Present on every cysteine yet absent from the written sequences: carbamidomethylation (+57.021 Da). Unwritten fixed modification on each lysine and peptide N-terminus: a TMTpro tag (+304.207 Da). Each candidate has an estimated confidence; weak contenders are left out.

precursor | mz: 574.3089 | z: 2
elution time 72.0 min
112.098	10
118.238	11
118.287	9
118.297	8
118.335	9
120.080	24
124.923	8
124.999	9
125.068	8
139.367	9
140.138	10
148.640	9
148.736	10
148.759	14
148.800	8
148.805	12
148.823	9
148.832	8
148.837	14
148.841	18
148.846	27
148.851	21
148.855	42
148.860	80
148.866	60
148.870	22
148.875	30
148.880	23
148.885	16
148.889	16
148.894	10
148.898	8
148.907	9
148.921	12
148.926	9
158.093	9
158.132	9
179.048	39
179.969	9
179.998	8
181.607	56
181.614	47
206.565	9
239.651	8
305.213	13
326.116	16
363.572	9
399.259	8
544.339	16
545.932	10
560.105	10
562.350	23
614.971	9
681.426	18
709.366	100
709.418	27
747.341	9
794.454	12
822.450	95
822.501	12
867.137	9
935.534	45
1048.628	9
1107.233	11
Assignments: y1 at 179.048; y2 at 326.116; b3 at 562.350; b4 at 709.418; b5 at 822.501; b3-H2O at 544.339; a4 at 681.426; imm F at 120.080; tag ion at 305.213
Candidates:
1) GISFIFC	40%

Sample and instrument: Material from Homo sapiens was analysed. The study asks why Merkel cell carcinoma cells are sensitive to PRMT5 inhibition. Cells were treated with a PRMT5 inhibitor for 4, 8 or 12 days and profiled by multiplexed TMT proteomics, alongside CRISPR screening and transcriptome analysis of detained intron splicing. Conditions of this sample: material: Merkel cell carcinoma cells. The proteins had been digested by trypsin. Measured on Orbitrap Eclipse (HCD).